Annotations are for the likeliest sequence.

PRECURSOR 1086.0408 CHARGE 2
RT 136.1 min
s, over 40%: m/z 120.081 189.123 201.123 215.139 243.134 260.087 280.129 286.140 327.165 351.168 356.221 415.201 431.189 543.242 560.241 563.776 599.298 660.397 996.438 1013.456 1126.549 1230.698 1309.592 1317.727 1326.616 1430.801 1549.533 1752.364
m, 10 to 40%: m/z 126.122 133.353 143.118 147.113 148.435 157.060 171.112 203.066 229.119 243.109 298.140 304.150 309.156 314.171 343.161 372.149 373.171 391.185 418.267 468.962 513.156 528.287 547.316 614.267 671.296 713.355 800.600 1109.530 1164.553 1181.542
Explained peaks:
m/z 189.123: y_2
m/z 304.150: y_3
m/z 391.185: y_4
m/z 243.134: b_2
m/z 671.296: b_6
m/z 1013.456: b_9
m/z 1126.549: b_10
m/z 1326.616: b_12
m/z 171.112: y_2-H2O
m/z 286.140: y_3-H2O
m/z 373.171: y_4-H2O
m/z 996.438: b_9-NH3
m/z 1309.592: b_12-NH3
m/z 215.139: a_2
m/z 260.087: internal SDG
m/z 314.171: internal IAE
m/z 343.161: internal IDN
m/z 356.221: internal EIL
m/z 372.149: internal ENQ
Proposed peptides:
1. IENQEGIDNIAEILEVSDGL (0.90)
PTMs: none; Formula: C92H151N23O37; Monoisotopic mass: 2170.0641 Da; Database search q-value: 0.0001; Observed mass: 2170.067 Da; Specificity: one end was not made by the enzyme; Stretches of unproven order: I1-E2, N3-G6, I7-N9, A11-E12, I13-V16, G19-L20

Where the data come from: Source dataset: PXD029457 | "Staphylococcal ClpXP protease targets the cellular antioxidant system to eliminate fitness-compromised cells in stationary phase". The sample was sourced from Staphylococcus aureus. The peptides come from proteins digested with trypsin. Source instrument: Orbitrap Fusion Lumos.